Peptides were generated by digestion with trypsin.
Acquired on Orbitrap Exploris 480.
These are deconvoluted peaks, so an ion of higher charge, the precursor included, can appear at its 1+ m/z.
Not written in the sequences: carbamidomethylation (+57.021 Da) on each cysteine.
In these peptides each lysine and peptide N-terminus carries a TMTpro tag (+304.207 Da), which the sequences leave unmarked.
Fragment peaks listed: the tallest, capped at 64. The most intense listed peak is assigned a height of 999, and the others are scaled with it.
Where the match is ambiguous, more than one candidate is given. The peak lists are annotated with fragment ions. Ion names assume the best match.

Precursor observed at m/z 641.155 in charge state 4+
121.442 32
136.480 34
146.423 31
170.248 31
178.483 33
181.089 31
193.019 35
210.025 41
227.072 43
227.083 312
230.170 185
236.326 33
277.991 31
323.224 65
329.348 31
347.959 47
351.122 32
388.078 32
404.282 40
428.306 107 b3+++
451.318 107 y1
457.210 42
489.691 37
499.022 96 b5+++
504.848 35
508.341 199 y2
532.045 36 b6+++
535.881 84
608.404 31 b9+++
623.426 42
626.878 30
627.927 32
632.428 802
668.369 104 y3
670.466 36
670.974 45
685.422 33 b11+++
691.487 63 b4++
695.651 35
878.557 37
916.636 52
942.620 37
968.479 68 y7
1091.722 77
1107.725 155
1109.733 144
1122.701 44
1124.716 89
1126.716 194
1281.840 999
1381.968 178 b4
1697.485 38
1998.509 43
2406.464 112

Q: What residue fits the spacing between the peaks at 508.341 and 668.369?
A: Difference 160.028, in line with cysteine (C) with carbamidomethylation (residue mass 160.031).

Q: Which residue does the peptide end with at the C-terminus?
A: Lysine, symbol K.

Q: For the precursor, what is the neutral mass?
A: Neutral mass: 2560.591 Da; formula: (m/z − 1.00728) × 4.

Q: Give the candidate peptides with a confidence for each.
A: KKLVIVGDGACGK (confidence 99%)

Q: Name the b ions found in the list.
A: b3, b4, b5, b6, b9 and b11.

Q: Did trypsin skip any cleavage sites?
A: 2 in total, after K1 and K2.